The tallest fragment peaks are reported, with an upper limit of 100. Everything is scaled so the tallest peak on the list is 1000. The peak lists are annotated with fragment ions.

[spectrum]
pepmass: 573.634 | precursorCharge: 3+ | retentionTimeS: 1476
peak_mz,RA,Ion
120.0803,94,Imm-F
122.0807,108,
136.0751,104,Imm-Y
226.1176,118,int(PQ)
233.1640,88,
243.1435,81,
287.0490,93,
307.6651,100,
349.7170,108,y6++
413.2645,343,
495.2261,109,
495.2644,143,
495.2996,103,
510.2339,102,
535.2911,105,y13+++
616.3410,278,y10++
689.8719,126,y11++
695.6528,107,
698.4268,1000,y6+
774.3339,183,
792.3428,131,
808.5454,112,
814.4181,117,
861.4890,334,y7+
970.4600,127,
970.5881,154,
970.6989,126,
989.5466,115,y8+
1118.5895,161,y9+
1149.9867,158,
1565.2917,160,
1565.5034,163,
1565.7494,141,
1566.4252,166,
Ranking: {"DPQFIEQYPQLKGR": "90%"}
PTMs: none
Chemical formula: C78H119N21O23
From protein: Glycogen [starch] synthase (SS50377_12697, V6LU30)
Observed mass: 1717.880 Da

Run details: Organism(s): Spironucleus salmonicida. The sample: extract: native anti-HA co-immunoprecipitation eluate. Digestion was done with trypsin. The spectra were recorded on Orbitrap Fusion Lumos.